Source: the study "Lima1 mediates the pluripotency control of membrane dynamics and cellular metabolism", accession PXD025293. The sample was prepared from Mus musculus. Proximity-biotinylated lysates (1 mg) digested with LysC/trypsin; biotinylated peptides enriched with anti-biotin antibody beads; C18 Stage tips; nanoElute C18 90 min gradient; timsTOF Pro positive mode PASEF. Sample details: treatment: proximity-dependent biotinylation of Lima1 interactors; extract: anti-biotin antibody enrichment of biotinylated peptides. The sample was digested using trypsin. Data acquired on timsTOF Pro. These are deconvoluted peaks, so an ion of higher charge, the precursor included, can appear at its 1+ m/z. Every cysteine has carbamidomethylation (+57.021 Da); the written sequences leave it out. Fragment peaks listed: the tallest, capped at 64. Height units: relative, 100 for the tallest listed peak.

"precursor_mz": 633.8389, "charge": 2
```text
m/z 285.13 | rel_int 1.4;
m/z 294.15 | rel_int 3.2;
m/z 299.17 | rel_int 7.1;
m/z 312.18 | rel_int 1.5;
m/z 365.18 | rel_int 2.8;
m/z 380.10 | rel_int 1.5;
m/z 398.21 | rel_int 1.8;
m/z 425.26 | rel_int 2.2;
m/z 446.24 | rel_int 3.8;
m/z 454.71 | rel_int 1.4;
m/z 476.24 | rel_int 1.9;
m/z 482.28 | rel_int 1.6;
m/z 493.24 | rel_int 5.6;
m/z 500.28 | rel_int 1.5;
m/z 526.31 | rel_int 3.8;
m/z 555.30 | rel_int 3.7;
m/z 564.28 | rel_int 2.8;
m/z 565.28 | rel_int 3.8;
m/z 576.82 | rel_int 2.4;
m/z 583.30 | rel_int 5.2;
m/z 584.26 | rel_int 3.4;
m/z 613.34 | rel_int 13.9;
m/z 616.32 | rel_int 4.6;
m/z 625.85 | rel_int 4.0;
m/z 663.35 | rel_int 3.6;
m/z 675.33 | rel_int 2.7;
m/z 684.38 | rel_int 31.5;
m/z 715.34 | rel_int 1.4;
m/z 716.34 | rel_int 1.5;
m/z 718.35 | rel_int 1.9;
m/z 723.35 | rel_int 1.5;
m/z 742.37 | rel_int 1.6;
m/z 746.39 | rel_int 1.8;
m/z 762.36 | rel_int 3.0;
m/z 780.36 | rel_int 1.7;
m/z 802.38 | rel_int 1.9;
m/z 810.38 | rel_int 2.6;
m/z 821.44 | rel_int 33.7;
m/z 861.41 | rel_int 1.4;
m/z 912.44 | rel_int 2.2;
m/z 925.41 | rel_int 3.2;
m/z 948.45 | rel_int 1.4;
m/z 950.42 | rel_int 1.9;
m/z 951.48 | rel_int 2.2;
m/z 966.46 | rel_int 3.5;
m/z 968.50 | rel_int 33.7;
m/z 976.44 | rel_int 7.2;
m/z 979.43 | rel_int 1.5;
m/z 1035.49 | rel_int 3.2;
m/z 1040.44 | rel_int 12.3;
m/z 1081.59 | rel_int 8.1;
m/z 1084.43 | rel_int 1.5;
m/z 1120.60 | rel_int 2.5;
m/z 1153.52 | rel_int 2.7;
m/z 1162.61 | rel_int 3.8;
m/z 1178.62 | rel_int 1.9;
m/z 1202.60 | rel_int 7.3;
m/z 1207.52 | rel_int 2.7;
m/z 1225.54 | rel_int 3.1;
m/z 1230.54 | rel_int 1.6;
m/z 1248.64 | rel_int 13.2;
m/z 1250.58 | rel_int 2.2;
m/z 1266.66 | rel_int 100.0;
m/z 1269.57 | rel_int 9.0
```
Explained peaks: 312.18: y2; 425.26: y3; 526.31: y4; 613.34: y5; 684.38: y6; 821.44: y7; 968.50: y8; 1081.59: y9; 576.82: y10^2+; 299.17: b3; 446.24: b4; 583.30: b5; 951.48: y8-NH3; 476.24: y8-NH3^2+; 565.28: b5-H2O; 723.35: b7-H2O; 555.30: a5; 1266.66: p
Proposed sequence: NALFHASTLHR (99%)
Modified residues: none
Molecular formula: C56H87N19O15
Theoretical neutral mass: 1265.6629 Da
Precursor mass error: +0.3 ppm
Intensity explained: 64%
Taxon: Mus musculus
Precursor neutral mass: 1265.663 Da
Specificity: one end was not made by the enzyme
Stretches of unproven order: H10-R11